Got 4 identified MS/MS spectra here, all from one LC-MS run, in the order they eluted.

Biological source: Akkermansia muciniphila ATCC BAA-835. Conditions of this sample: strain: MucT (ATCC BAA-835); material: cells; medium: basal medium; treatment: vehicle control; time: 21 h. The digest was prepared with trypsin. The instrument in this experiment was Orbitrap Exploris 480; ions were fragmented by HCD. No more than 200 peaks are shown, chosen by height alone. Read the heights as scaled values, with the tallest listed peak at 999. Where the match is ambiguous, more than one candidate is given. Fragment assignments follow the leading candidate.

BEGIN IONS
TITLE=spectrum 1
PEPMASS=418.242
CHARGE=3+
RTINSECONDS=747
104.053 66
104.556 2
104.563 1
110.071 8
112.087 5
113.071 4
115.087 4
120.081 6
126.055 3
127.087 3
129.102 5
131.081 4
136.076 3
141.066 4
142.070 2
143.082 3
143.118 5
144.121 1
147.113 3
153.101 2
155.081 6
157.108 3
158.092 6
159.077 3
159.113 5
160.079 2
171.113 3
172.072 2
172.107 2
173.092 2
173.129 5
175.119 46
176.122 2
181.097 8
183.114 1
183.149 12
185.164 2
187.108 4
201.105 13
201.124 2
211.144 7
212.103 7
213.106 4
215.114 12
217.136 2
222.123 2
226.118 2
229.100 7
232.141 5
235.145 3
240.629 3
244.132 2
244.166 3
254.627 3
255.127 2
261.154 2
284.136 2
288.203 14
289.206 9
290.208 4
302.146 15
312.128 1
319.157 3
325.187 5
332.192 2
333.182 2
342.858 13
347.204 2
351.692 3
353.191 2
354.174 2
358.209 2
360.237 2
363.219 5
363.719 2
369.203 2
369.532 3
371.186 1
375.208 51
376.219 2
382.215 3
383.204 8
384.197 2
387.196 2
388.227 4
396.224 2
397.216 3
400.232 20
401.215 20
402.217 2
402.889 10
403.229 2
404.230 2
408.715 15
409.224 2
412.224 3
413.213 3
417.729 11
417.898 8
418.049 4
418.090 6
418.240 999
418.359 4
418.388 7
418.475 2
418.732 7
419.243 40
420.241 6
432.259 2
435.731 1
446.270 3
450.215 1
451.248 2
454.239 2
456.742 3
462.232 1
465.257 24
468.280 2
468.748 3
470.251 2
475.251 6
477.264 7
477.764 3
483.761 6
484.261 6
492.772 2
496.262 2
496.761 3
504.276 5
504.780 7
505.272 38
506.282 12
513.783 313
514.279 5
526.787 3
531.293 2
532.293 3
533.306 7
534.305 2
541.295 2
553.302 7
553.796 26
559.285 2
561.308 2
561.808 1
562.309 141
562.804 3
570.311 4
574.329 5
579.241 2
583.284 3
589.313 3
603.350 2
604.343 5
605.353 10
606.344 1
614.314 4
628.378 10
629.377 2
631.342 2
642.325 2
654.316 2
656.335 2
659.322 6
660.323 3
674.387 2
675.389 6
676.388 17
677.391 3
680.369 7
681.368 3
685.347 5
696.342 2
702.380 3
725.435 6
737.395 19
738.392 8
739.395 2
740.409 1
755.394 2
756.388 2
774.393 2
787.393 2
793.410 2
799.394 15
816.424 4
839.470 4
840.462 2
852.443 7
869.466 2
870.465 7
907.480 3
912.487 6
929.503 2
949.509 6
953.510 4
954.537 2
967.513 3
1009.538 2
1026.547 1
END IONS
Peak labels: 175.119 -> y1 +R; 432.259 -> y3 +EK; 628.378 -> y5 +PV; 725.435 -> y6 +P; 363.219 -> y6^2; 839.470 -> y8 +GG; 953.510 -> y9 +N; 477.264 -> y9^2; 526.787 -> y10^2 +V; 570.311 -> y11^2 +S; 201.124 -> b2 +LS; 157.108 -> y1-H2O; 158.092 -> y1-NH3; 468.748 -> y9-NH3^2; 561.308 -> y11-H2O^2; 183.114 -> b2-H2O; 396.224 -> b4-H2O; 531.293 -> b11-NH3^2; 173.129 -> a2; 418.240 -> prec^3; 112.087 -> imm R-NH3; 176.122 -> y1 M+1; 363.719 -> y6^2 M+1; 477.764 -> y9^2 M+1; 561.808 -> y11-H2O^2 M+1; 629.377 -> y5 M+1
Possible sequences:
1. LSVNGGPPVEKR | 0.90
Modifications: none
Probably mixed in: GTAVTDIR/2 at m/z 416.73, with 159.077 -> b2; 288.203 -> y2; 403.229 -> y3; 504.276 -> y4; 603.350 -> y5; 674.387 -> y6

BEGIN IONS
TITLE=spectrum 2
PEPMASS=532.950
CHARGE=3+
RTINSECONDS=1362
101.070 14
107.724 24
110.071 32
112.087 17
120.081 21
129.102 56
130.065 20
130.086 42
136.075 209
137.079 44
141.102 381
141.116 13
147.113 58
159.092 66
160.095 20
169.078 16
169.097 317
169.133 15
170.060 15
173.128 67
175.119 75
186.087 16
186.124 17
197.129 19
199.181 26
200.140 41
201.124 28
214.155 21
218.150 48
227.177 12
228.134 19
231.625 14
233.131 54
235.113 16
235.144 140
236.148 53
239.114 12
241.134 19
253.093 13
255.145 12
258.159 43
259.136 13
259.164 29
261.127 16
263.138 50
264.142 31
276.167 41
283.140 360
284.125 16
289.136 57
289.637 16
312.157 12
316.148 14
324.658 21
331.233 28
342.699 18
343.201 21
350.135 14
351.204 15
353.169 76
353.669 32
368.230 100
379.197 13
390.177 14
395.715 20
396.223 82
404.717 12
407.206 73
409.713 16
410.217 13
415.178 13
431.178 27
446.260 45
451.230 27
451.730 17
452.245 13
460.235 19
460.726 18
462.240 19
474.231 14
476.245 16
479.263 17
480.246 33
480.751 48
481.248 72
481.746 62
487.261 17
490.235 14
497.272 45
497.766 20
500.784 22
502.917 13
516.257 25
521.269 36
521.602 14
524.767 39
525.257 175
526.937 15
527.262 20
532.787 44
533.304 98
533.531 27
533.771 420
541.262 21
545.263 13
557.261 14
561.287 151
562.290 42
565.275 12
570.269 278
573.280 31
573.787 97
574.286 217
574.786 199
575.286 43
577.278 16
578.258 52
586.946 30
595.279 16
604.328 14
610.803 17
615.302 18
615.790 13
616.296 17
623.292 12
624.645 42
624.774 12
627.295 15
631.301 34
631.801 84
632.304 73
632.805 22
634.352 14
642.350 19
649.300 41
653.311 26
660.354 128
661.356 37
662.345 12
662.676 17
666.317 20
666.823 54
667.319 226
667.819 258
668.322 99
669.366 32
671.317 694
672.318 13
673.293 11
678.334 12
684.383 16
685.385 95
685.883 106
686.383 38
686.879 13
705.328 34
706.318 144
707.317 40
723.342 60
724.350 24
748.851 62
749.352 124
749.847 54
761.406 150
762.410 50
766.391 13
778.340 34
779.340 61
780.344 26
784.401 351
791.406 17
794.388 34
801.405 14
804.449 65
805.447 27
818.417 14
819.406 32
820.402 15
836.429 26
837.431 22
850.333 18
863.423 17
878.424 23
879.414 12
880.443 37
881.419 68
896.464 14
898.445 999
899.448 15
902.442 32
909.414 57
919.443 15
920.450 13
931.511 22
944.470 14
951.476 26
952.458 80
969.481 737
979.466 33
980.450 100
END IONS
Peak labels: 147.113 -> y1 +K; 218.150 -> y2 +A; 331.233 -> y3 +I; 446.260 -> y4 +D; 561.287 -> y5 +D; 660.354 -> y6 +V; 761.406 -> y7 +T; 931.511 -> y9 +GL; 343.201 -> b3 +QLT; 595.279 -> b5 +HD; 666.317 -> b6 +A; 723.342 -> b7 +G; 836.429 -> b8 +L; 129.102 -> y1-H2O; 130.086 -> y1-NH3; 200.140 -> y2-H2O; 201.124 -> y2-NH3; 642.350 -> y6-H2O; 462.240 -> b4-H2O; 231.625 -> b4-H2O^2; 577.278 -> b5-H2O; 578.258 -> b5-NH3; 289.136 -> b5-H2O^2; 649.300 -> b6-NH3; 324.658 -> b6-H2O^2; 705.328 -> b7-H2O; 706.318 -> b7-NH3; 353.169 -> b7-H2O^2; 818.417 -> b8-H2O; 819.406 -> b8-NH3; 409.713 -> b8-H2O^2; 460.235 -> b9-H2O^2; 460.726 -> b9-NH3^2; 101.070 -> a1; 214.155 -> a2; 526.937 -> prec-H2O^3; 110.071 -> imm H; 289.637 -> b5-H2O^2 M+1; 353.669 -> b7-H2O^2 M+1; 410.217 -> b8-H2O^2 M+1; 562.290 -> y5 M+1; 661.356 -> y6 M+1; 707.317 -> b7-NH3 M+1; 724.350 -> b7 M+1; 762.410 -> y7 M+1; 820.402 -> b8-NH3 M+1; 837.431 -> b8 M+1
Possible sequences:
1. QLTHDAGLTVDDIAK | 0.90
Modifications: none

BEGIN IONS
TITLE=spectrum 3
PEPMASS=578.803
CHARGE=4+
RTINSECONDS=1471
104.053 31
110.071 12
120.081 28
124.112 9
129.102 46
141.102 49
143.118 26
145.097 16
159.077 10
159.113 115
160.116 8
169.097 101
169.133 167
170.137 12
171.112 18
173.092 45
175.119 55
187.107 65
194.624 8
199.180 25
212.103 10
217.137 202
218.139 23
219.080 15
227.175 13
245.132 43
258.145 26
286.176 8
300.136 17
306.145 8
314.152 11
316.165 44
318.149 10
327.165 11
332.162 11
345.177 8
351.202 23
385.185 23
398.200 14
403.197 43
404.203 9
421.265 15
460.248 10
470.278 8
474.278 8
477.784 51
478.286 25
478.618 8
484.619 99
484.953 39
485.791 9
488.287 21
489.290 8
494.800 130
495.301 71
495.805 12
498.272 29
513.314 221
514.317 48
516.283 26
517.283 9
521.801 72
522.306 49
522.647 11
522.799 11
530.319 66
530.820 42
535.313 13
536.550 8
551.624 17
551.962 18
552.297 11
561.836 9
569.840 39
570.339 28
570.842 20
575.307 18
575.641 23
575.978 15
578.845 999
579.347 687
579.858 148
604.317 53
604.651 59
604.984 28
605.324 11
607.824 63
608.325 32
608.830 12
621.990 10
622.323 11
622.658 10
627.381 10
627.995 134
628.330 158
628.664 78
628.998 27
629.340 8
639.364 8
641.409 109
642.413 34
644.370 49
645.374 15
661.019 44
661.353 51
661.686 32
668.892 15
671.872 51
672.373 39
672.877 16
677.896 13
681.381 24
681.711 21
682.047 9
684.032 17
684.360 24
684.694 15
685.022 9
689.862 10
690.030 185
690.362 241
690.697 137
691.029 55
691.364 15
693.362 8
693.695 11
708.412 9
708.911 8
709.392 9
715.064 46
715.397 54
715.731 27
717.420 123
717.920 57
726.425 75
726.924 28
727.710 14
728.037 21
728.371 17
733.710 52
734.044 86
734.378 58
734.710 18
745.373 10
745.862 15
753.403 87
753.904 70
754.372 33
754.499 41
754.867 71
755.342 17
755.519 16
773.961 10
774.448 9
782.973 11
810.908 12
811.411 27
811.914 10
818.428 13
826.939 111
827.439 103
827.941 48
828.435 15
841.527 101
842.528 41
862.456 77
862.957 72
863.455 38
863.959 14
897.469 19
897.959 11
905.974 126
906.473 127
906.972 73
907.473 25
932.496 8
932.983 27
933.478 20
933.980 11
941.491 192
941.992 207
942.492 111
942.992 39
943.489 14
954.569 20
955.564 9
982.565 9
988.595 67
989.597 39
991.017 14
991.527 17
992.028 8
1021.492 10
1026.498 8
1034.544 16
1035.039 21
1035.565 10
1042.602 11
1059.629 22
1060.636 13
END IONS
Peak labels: 175.119 -> y1 +R; 1042.602 -> y8; 521.801 -> y8^2; 607.824 -> y10^2 +GD; 671.872 -> y11^2 +K; 753.403 -> y12^2 +Y; 826.939 -> y13^2 +F; 551.624 -> y13^3; 862.456 -> y14^2 +A; 575.307 -> y14^3; 905.974 -> y15^2 +S; 604.317 -> y15^3; 941.491 -> y16^2 +A; 627.995 -> y16^3; 991.017 -> y17^2 +V; 661.019 -> y17^3; 1034.544 -> y18^2 +S; 690.030 -> y18^3; 733.710 -> y19^3 +M; 245.132 -> b2 +IM; 332.162 -> b3 +S; 897.469 -> y7-NH3; 818.428 -> y13-NH3^2; 932.983 -> y16-NH3^2; 314.152 -> b3-H2O; 217.137 -> a2; 258.145 -> internal SVA; 300.136 -> internal MSV-H2O; 306.145 -> internal SAF; 318.149 -> internal MSV; 345.177 -> internal SVAS; 104.053 -> imm M; 120.081 -> imm F; 218.139 -> a2 M+1; 522.306 -> y8^2 M+1; 551.962 -> y13^3 M+1; 552.297 -> y13^3 M+2; 575.641 -> y14^3 M+1; 575.978 -> y14^3 M+2; 604.651 -> y15^3 M+1; 604.984 -> y15^3 M+2; 605.324 -> y15^3 M+3; 608.325 -> y10^2 M+1; 608.830 -> y10^2 M+2; 628.330 -> y16^3 M+1; 628.664 -> y16^3 M+2; 628.998 -> y16^3 M+3; 661.353 -> y17^3 M+1; 661.686 -> y17^3 M+2; 672.373 -> y11^2 M+1; 672.877 -> y11^2 M+2; 690.362 -> y18^3 M+1; 690.697 -> y18^3 M+2; 691.029 -> y18^3 M+3; 734.044 -> y19^3 M+1; 734.378 -> y19^3 M+2; 734.710 -> y19^3 M+3; 753.904 -> y12^2 M+1; 827.439 -> y13^2 M+1; 827.941 -> y13^2 M+2; 828.435 -> y13^2 M+3; 862.957 -> y14^2 M+1; 863.455 -> y14^2 M+2; 863.959 -> y14^2 M+3; 906.473 -> y15^2 M+1; 906.972 -> y15^2 M+2; 907.473 -> y15^2 M+3; 933.478 -> y16-NH3^2 M+1; 933.980 -> y16-NH3^2 M+2; 941.992 -> y16^2 M+1; 942.492 -> y16^2 M+2; 942.992 -> y16^2 M+3; 991.527 -> y17^2 M+1; 992.028 -> y17^2 M+2; 1035.039 -> y18^2 M+1
Possible sequences:
1. IMSVASAFYKGDKNRPMLQR | 0.98
Modifications: none

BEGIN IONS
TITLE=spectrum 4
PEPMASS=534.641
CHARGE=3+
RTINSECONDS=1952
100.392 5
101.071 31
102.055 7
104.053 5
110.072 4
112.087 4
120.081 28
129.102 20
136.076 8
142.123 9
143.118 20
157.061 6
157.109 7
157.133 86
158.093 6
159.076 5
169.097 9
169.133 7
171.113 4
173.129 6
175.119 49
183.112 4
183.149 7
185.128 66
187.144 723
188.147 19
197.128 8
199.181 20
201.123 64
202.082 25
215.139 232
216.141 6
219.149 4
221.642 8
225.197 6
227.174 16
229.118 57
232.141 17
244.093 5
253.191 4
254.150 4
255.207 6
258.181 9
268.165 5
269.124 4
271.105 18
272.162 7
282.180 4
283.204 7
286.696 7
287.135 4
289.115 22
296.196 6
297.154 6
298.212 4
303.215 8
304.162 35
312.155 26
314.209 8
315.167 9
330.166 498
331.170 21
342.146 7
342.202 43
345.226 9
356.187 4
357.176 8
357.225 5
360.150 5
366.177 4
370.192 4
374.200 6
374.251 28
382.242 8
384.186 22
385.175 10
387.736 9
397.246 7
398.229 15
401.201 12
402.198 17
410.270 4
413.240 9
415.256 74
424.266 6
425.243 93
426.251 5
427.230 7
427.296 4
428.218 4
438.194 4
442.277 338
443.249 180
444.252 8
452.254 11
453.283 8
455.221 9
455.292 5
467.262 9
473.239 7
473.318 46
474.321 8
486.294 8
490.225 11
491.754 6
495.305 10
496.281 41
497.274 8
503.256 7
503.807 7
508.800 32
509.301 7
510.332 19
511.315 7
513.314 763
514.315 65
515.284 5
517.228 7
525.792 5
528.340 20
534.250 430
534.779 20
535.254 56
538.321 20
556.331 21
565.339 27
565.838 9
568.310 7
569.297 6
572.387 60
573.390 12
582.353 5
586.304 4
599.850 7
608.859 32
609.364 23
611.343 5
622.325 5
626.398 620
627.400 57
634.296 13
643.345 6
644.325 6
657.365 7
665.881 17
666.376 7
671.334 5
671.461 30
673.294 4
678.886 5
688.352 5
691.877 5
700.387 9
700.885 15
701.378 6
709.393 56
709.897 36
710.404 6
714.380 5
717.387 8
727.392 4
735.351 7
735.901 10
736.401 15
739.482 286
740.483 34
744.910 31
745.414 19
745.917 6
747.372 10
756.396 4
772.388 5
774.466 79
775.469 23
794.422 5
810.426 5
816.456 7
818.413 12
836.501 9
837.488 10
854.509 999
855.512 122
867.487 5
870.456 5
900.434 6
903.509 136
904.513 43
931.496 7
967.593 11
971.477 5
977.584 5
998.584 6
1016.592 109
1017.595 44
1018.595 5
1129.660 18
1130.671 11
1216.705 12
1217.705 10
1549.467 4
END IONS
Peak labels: 175.119 -> y1 +R; 303.215 -> y2 +K; 374.251 -> y3 +A; 473.318 -> y4 +V; 572.387 -> y5 +V; 286.696 -> y5^2; 671.461 -> y6 +V; 774.466 -> y7 +C; 387.736 -> y7^2; 903.509 -> y8 +E; 452.254 -> y8^2; 1016.592 -> y9 +L; 508.800 -> y9^2; 565.339 -> y10^2 +L; 1216.705 -> y11 +S; 608.859 -> y11^2; 665.881 -> y12^2 +N; 444.252 -> y12^3; 709.393 -> y13^2 +S; 744.910 -> y14^2 +A; 185.128 -> b2 +LA; 272.162 -> b3 +S; 473.239 -> b5 +NS; 157.109 -> y1-H2O; 158.093 -> y1-NH3; 357.225 -> y3-NH3; 443.249 -> y8-H2O^2; 998.584 -> y9-H2O; 556.331 -> y10-H2O^2; 599.850 -> y11-H2O^2; 657.365 -> y12-NH3^2; 700.387 -> y13-H2O^2; 700.885 -> y13-NH3^2; 735.901 -> y14-H2O^2; 736.401 -> y14-NH3^2; 254.150 -> b3-H2O; 455.221 -> b5-H2O; 568.310 -> b6-H2O; 569.297 -> b6-NH3; 157.133 -> a2; 102.055 -> imm E; 112.087 -> imm R-NH3; 474.321 -> y4 M+1; 509.301 -> y9^2 M+1; 565.838 -> y10^2 M+1; 573.390 -> y5 M+1; 609.364 -> y11^2 M+1; 709.897 -> y13^2 M+1; 710.404 -> y13^2 M+2; 745.414 -> y14^2 M+1; 745.917 -> y14^2 M+2; 775.469 -> y7 M+1; 904.513 -> y8 M+1; 1017.595 -> y9 M+1; 1018.595 -> y9 M+2; 1217.705 -> y11 M+1
Possible sequences:
1. LASNSLLECVVVAKR | 0.99
Modifications: none
Probably mixed in: TLDLIAPIGR/2 at m/z 534.83, with 215.139 -> b2; 232.141 -> y2; 330.166 -> b3; 345.226 -> y3; 442.277 -> y4; 513.314 -> y5; 626.398 -> y6; 739.482 -> y7; 854.509 -> y8; 967.593 -> y9